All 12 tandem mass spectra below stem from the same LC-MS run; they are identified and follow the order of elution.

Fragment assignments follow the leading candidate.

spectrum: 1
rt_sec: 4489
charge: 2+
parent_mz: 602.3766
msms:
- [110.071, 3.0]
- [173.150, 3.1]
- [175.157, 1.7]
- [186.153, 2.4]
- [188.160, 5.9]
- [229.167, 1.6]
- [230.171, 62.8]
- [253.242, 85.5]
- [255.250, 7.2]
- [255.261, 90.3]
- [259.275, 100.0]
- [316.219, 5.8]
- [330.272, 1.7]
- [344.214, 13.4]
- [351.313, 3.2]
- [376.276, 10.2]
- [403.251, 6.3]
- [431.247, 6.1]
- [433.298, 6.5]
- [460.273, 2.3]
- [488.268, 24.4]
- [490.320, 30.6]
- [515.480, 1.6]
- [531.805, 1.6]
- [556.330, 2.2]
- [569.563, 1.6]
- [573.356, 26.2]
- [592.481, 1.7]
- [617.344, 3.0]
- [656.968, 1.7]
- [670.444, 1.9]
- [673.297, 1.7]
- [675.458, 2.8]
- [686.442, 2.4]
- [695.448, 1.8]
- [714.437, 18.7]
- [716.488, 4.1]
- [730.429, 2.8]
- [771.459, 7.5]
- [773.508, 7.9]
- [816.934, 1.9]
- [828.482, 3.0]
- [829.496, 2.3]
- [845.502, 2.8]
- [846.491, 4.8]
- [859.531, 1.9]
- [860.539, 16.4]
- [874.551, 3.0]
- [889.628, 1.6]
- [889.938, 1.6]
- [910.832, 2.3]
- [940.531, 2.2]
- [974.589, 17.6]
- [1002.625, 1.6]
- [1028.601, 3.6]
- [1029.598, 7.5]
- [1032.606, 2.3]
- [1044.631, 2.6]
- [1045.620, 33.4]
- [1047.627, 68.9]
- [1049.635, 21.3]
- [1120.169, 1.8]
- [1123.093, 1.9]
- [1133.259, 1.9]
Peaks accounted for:
- 376.276: y1 +K[TMT6plex]
- 433.298: y2 +G
- 490.320: y3 +G
- 716.488: y5 +II
- 773.508: y6 +G
- 860.539: y7 +S
- 344.214: b1 +[TMT6plex]-N
- 431.247: b2 +S
- 488.268: b3 +G
- 714.437: b5 +II
- 771.459: b6 +G
- 828.482: b7 +G
- 316.219: a1
- 403.251: a2
- 460.273: a3
- 686.442: a5
- 230.171: tag ion
Top candidate: [TMT6plex]-NSGIIGGK[TMT6plex], probability 0.95

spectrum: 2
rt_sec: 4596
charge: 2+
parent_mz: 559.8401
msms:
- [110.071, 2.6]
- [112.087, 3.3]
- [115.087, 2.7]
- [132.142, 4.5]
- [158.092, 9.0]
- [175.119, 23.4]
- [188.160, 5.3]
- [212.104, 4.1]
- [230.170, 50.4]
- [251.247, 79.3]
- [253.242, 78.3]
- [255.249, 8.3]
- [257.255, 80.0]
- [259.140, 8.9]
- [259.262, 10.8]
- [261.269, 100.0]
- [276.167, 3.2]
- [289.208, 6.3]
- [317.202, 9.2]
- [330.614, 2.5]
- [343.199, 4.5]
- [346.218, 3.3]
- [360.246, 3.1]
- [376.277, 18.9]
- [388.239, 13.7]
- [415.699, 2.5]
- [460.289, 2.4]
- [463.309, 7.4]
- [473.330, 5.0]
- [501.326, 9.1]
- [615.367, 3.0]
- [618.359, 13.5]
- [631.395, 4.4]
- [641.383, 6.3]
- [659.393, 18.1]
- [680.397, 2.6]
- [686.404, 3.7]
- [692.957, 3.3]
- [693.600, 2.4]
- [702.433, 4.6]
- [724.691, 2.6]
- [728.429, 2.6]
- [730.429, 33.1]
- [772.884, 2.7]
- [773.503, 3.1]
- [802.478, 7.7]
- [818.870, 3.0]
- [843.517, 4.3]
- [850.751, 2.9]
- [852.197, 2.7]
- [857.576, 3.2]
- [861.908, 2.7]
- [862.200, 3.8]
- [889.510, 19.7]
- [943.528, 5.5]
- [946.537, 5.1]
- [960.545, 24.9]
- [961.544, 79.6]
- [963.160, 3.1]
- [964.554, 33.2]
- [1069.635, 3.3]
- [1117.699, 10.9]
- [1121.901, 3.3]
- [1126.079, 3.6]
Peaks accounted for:
- 175.119: y1 +R
- 276.167: y2 +T
- 460.289: y4 +AL
- 618.359: y6 +GT
- 802.478: y8 +AI
- 317.202: b1 +[TMT6plex]-S
- 388.239: b2 +A
- 501.326: b3 +I
- 659.393: b5 +GT
- 730.429: b6 +A
- 843.517: b7 +L
- 158.092: y1-NH3
- 259.140: y2-NH3
- 641.383: b5-H2O
- 289.208: a1
- 360.246: a2
- 473.330: a3
- 631.395: a5
- 702.433: a6
- 112.087: imm(R-NH3)
- 230.170: tag ion
Top candidate: [TMT6plex]-SAIGTALTR, probability 0.99

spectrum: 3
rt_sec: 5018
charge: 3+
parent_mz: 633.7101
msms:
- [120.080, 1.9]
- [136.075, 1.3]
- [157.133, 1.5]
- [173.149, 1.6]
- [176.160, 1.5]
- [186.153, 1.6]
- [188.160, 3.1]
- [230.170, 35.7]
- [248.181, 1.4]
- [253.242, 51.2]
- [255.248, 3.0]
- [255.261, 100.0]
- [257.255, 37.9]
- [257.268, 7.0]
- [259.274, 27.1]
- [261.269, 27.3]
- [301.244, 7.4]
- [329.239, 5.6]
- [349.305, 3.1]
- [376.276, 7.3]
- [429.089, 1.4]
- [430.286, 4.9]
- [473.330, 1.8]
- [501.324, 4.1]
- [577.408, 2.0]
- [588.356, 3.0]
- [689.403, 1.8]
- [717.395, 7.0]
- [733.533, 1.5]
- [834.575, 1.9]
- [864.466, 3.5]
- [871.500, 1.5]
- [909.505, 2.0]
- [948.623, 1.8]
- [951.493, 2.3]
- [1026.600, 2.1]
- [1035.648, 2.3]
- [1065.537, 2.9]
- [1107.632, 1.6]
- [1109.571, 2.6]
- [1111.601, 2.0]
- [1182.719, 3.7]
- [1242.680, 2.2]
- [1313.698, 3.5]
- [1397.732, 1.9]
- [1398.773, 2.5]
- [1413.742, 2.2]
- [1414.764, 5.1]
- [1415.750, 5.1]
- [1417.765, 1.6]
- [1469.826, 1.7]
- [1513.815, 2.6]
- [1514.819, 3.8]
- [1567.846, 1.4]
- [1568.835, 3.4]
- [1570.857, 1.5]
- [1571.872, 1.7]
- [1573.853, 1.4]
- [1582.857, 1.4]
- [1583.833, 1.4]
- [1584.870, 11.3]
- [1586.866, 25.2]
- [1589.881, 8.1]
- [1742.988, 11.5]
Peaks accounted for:
- 376.276: y1 +K[TMT6plex]
- 733.533: y2 +K[TMT6plex]
- 834.575: y3 +T
- 948.623: y4 +N
- 1035.648: y5 +S
- 1182.719: y6 +F
- 1398.773: y8 +SE
- 1469.826: y9 +A
- 1570.857: y10 +T
- 329.239: b1 +[TMT6plex]-V
- 430.286: b2 +T
- 501.324: b3 +A
- 588.356: b4 +S
- 717.395: b5 +E
- 864.466: b6 +F
- 951.493: b7 +S
- 1065.537: b8 +N
- 301.244: a1
- 473.330: a3
- 689.403: a5
- 120.080: imm(F)
- 230.170: tag ion
- 1571.872: y10 iso1
Top candidate: [TMT6plex]-VTASEFSNTK[TMT6plex]K[TMT6plex], probability 0.90

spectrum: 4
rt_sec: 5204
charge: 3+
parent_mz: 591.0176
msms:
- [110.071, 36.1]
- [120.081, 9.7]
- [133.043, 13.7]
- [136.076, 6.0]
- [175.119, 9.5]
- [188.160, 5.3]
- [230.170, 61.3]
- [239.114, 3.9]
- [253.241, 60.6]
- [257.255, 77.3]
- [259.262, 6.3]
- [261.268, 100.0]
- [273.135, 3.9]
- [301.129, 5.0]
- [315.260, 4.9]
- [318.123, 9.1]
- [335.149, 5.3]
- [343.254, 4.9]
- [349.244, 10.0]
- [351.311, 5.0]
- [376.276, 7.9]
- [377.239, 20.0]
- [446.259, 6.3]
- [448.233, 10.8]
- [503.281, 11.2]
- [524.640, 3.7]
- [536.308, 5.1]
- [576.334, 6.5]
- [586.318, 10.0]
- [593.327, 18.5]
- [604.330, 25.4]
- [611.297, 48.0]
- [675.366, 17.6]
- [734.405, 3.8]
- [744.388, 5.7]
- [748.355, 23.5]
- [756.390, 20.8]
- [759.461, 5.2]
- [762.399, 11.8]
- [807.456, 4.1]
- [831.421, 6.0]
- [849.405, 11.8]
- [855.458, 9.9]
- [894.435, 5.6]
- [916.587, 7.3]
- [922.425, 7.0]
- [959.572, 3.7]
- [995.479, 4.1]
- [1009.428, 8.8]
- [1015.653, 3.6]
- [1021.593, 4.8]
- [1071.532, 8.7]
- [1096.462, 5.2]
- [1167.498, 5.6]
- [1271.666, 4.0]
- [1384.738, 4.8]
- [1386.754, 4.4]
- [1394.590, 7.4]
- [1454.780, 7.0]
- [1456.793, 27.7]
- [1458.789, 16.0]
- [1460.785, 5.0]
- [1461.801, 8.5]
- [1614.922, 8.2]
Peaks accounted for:
- 376.276: y1 +K[TMT6plex]
- 536.308: y2 +C[Carbamidomethyl]
- 593.327: y3 +G
- 756.390: y4 +Y
- 855.458: y5 +V
- 1071.532: y7 +SE
- 343.254: b1 +[TMT6plex]-L
- 916.587: b4 +K[TMT6plex]SE
- 1015.653: b5 +V
- 315.260: a1
- 133.043: imm(C(cam))
- 136.076: imm(Y)
- 230.170: tag ion
Top candidate: [TMT6plex]-LK[TMT6plex]SEVYGC[Carbamidomethyl]K[TMT6plex], probability 0.90

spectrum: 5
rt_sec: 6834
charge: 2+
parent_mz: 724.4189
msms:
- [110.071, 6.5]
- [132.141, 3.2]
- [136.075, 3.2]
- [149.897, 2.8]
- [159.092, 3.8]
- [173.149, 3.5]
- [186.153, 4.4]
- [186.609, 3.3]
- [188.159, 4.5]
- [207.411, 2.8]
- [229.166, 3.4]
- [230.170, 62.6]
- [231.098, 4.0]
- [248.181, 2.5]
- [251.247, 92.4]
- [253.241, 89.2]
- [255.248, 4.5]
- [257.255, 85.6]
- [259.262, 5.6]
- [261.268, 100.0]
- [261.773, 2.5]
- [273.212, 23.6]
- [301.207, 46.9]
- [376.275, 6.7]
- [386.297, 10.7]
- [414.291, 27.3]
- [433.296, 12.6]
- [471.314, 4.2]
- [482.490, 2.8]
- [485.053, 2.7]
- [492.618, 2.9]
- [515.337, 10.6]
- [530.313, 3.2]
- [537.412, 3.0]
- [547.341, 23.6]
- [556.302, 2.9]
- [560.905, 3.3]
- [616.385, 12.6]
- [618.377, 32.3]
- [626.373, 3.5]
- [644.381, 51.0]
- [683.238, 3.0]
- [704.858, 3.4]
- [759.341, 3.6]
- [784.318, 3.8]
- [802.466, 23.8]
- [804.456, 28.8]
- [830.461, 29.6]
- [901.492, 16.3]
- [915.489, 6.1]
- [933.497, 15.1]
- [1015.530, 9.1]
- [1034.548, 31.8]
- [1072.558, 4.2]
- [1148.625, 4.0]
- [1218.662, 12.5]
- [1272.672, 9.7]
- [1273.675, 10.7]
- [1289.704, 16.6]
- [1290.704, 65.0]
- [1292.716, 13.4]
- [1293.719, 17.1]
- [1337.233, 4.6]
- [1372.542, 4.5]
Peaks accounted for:
- 376.275: y1 +K[TMT6plex]
- 433.296: y2 +G
- 547.341: y3 +N
- 618.377: y4 +A
- 804.456: y5 +W
- 933.497: y6 +E
- 1034.548: y7 +T
- 301.207: b1 +[TMT6plex]-A
- 414.291: b2 +I
- 515.337: b3 +T
- 644.381: b4 +E
- 830.461: b5 +W
- 901.492: b6 +A
- 1072.558: b8 +NG
- 530.313: y3-NH3
- 915.489: y6-H2O
- 626.373: b4-H2O
- 273.212: a1
- 386.297: a2
- 616.385: a4
- 802.466: a5
- 159.092: imm(W)
- 230.170: tag ion
Top candidate: [TMT6plex]-AITEWANGK[TMT6plex], probability 0.99

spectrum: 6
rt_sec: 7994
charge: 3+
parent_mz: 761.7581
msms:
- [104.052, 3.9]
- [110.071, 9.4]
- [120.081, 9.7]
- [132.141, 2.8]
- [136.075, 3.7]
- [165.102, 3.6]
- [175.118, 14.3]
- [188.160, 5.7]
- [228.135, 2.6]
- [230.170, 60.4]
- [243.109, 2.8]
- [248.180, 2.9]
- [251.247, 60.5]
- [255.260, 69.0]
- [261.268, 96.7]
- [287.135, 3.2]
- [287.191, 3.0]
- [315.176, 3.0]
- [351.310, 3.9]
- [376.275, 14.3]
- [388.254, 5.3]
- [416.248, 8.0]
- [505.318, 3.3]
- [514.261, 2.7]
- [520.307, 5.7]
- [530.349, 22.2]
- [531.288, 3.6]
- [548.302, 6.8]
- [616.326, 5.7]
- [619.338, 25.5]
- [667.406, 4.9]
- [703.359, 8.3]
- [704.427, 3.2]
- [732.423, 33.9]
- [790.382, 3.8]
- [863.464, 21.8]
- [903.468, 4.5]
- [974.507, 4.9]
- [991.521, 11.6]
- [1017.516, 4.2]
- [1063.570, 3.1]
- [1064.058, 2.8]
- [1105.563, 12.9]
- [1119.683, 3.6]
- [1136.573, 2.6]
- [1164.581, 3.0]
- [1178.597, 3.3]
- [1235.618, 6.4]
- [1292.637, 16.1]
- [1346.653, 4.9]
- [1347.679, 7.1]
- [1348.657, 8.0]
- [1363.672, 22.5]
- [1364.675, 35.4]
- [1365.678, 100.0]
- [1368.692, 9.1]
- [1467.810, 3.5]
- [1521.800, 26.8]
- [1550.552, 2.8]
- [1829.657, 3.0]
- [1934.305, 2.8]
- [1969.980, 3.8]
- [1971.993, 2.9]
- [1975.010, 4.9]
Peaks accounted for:
- 376.275: y1 +K[TMT6plex]
- 505.318: y2 +E
- 1119.683: y5 +K[TMT6plex]EQ
- 1467.810: y8 +SNF
- 416.248: b1 +[TMT6plex]-W
- 616.326: b3 +AE
- 703.359: b4 +S
- 903.468: b6 +IS
- 1017.516: b7 +N
- 1164.581: b8 +F
- 388.254: a1
- 120.081: imm(F)
- 230.170: tag ion
Top candidate: [TMT6plex]-WAESISNFK[TMT6plex]EQEK[TMT6plex], probability 0.90

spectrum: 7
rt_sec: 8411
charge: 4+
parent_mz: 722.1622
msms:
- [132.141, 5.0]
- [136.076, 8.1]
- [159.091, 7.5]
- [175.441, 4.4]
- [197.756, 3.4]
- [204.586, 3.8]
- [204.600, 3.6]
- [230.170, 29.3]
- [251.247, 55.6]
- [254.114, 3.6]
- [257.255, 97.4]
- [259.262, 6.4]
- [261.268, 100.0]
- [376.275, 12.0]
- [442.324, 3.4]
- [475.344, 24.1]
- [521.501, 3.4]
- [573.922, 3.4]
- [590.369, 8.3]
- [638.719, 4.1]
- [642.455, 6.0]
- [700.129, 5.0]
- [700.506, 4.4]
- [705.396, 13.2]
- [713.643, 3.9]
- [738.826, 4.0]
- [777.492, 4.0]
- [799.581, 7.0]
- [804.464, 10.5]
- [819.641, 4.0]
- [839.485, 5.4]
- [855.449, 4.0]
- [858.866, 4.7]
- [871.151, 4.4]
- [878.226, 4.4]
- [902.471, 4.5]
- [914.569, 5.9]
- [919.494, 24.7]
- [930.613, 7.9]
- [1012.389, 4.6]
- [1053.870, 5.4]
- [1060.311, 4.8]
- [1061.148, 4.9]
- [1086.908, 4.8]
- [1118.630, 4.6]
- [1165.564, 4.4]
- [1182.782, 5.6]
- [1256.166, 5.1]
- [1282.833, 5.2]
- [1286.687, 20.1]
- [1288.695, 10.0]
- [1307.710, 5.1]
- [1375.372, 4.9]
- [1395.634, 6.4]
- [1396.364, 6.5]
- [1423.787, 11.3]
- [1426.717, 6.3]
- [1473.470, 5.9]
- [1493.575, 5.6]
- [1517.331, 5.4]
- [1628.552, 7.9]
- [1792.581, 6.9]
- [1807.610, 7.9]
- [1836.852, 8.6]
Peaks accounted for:
- 376.275: y1 +K[TMT6plex]
- 475.344: y2 +V
- 590.369: y3 +D
- 705.396: y4 +D
- 804.464: y5 +V
- 919.494: y6 +D
- 700.506: b2 +[TMT6plex]-K[TMT6plex]L
- 799.581: b3 +V
- 930.613: b4 +M
- 1423.787: b9
- 902.471: y6-NH3
- 136.076: imm(Y)
- 159.091: imm(W)
- 230.170: tag ion
Top candidate: [TMT6plex]-K[TMT6plex]LVMASGYDWK[TMT6plex]DVDDVK[TMT6plex], probability 0.99

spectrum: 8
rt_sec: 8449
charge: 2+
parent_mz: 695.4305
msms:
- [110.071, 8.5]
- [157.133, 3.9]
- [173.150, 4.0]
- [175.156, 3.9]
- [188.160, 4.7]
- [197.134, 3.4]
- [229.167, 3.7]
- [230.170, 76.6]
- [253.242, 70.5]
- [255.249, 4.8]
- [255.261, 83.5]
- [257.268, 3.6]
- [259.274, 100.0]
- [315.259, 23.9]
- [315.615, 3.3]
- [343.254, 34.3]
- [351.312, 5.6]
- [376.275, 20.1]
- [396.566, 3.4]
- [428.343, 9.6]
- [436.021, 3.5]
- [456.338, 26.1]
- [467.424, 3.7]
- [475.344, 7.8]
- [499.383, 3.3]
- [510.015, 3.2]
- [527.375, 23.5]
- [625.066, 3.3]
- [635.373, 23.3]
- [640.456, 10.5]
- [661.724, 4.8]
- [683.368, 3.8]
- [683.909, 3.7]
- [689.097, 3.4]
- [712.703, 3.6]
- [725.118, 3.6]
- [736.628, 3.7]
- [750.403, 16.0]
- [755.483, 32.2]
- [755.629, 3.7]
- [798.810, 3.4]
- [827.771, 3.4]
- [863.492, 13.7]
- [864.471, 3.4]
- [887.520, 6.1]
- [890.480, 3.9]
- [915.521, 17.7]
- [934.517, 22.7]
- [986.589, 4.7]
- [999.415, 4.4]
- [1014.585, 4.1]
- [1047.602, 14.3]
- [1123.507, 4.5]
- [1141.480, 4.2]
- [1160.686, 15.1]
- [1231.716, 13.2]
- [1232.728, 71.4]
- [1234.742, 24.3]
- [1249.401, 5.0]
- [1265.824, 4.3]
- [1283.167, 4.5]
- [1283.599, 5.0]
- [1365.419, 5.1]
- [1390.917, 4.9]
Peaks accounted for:
- 376.275: y1 +K[TMT6plex]
- 475.344: y2 +V
- 635.373: y3 +C[Carbamidomethyl]
- 750.403: y4 +D
- 863.492: y5 +L
- 934.517: y6 +A
- 1047.602: y7 +I
- 343.254: b1 +[TMT6plex]-L
- 456.338: b2 +I
- 527.375: b3 +A
- 640.456: b4 +L
- 755.483: b5 +D
- 915.521: b6 +C[Carbamidomethyl]
- 1014.585: b7 +V
- 315.259: a1
- 428.343: a2
- 499.383: a3
- 887.520: a6
- 986.589: a7
- 230.170: tag ion
Top candidate: [TMT6plex]-LIALDC[Carbamidomethyl]VK[TMT6plex], probability 0.99

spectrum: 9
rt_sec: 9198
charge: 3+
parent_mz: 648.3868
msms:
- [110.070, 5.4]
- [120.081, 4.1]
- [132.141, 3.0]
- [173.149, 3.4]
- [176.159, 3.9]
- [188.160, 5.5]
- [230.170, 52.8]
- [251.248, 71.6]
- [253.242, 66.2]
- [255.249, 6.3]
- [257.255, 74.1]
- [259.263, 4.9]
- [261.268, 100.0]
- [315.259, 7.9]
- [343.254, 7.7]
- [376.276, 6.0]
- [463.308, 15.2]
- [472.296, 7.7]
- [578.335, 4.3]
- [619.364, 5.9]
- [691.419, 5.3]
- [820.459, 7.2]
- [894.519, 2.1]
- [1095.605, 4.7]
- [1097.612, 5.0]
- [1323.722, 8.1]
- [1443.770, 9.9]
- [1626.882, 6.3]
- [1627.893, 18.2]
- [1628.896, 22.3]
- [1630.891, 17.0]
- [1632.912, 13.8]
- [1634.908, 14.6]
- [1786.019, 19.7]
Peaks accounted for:
- 376.276: y1 +K[TMT6plex]
- 463.308: y2 +S
- 578.335: y3 +D
- 691.419: y4 +I
- 820.459: y5 +E
- 343.254: b1 +[TMT6plex]-I
- 472.296: b2 +E
- 619.364: b3 +F
- 315.259: a1
- 120.081: imm(F)
- 230.170: tag ion
Top candidate: [TMT6plex]-IEFFK[TMT6plex]EIDSK[TMT6plex], probability 0.90

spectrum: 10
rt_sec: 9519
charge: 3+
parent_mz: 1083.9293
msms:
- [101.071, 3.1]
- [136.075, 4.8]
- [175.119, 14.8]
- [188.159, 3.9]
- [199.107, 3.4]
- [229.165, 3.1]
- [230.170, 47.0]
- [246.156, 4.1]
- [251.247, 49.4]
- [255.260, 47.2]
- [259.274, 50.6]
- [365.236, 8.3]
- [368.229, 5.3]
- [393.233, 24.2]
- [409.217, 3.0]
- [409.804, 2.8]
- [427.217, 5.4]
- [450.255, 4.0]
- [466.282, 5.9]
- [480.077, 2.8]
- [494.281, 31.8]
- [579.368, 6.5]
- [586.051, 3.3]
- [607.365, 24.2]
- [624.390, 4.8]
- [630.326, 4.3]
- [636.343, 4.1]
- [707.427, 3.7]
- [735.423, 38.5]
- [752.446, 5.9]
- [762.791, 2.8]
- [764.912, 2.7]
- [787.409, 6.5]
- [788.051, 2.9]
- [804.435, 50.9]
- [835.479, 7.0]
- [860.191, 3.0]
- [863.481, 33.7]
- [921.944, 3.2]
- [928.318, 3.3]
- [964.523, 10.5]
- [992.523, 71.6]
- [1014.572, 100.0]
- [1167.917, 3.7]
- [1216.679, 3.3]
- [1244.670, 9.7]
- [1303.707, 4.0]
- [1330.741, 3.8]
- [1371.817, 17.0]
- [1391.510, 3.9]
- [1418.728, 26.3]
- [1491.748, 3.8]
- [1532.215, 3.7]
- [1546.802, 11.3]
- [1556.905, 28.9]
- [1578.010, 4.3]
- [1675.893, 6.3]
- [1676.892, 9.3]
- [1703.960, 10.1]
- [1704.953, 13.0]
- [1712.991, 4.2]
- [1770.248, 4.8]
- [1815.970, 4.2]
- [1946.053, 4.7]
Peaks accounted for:
- 175.119: y1 +R
- 246.156: y2 +A
- 409.217: y3 +Y
- 636.343: y5 +NI
- 804.435: y7 +PA
- 1014.572: y9 +PI
- 1371.817: y10 +K[TMT6plex]
- 1556.905: y12 +GQ
- 393.233: b1 +[TMT6plex]-Y
- 494.281: b2 +T
- 607.365: b3 +L
- 735.423: b4 +Q
- 863.481: b5 +Q
- 992.523: b6 +E
- 1303.707: b9 +PTL
- 1418.728: b10 +D
- 1546.802: b11 +Q
- 787.409: y7-NH3
- 365.236: a1
- 466.282: a2
- 579.368: a3
- 707.427: a4
- 964.523: a6
- 199.107: int(PT)
- 427.217: int(PTLD)
- 630.326: int(PANIYA)
- 101.071: imm(Q)
- 136.075: imm(Y)
- 230.170: tag ion
Top candidate: [TMT6plex]-YTLQQEPTLDQFGQK[TMT6plex]PIPANIYAR, probability 0.99

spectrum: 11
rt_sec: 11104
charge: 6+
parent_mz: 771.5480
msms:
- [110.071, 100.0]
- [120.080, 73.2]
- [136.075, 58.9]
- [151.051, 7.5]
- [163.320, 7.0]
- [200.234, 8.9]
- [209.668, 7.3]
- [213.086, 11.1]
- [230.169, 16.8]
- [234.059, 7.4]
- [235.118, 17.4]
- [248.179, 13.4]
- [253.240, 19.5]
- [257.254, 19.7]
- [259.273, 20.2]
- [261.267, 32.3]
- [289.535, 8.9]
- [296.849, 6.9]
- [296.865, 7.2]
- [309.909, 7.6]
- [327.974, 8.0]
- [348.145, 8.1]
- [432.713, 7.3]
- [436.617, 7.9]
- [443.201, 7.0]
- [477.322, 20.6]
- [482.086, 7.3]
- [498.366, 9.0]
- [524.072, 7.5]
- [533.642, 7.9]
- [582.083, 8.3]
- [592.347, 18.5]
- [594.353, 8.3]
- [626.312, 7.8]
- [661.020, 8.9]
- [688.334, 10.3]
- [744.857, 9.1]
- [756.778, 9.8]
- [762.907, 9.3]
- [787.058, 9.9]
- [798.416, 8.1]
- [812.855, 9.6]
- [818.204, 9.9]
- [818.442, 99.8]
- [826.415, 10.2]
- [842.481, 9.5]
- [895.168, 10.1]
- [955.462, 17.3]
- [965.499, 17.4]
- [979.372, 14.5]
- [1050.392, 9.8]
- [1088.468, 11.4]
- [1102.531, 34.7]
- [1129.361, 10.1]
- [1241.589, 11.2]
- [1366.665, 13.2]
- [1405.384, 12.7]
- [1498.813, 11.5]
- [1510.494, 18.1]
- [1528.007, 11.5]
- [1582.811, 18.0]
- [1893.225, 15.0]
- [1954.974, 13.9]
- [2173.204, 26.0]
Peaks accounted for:
- 477.322: y2 +TK[TMT6plex]
- 592.347: y3 +D
- 818.442: y5 +PE
- 965.499: y6 +F
- 1366.665: y9 +YTH
- 826.415: b5
- 955.462: b6 +E
- 1102.531: b7 +F
- 213.086: int(PD)
- 235.118: int(PH)
- 688.334: int(PDPHQL)
- 110.071: imm(H)
- 120.080: imm(F)
- 136.075: imm(Y)
- 230.169: tag ion
Top candidate: [TMT6plex]-QTTHEEFHYQLDEYFFLPDPHQLIYTHFPEDTK[TMT6plex], probability 0.90

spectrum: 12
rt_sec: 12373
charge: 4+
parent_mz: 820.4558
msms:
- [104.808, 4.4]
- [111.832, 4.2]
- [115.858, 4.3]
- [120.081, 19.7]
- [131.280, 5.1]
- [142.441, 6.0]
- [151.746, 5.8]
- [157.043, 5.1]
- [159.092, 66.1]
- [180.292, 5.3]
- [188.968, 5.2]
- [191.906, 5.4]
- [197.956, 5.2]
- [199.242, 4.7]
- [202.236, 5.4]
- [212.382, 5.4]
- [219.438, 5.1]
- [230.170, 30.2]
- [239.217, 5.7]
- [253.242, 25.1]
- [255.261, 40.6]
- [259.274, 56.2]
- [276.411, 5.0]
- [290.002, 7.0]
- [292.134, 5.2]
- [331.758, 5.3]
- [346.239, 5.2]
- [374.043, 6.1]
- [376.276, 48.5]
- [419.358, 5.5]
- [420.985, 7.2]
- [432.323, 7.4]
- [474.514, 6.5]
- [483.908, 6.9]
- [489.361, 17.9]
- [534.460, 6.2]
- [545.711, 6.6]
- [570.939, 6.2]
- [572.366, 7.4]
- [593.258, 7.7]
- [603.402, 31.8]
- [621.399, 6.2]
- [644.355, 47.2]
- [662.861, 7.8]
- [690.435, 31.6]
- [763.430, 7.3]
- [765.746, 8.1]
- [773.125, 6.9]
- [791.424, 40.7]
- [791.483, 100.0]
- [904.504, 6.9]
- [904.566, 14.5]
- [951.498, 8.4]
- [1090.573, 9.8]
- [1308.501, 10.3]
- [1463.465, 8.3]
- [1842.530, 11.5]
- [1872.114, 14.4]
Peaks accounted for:
- 376.276: y1 +K[TMT6plex]
- 489.361: y2 +L
- 603.402: y3 +N
- 690.435: y4 +S
- 791.483: y5 +T
- 904.566: y6 +I
- 644.355: b4
- 791.424: b5 +F
- 904.504: b6 +L
- 1090.573: b8 +AD
- 763.430: a5
- 120.081: imm(F)
- 159.092: imm(W)
- 230.170: tag ion
Top candidate: [TMT6plex]-TQNAFLADVK[TMT6plex]DVAENNWITSNLK[TMT6plex], probability 0.90

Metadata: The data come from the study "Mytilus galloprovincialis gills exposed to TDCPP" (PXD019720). Origin (species): Mytilus galloprovincialis. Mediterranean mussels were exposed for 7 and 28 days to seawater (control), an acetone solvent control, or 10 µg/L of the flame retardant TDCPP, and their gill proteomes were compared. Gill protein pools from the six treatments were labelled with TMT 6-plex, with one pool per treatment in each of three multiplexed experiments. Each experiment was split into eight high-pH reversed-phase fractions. Recorded for this sample: run type: fraction series; material: gills; mixed conditions: control, solvent control (acetone) and TDCPP 10 µg/L at 7 and 28 days; extract: high pH reversed-phase peptide fraction; fraction: fraction 6. Cleavage enzyme: trypsin. The data come from LTQ Orbitrap Elite.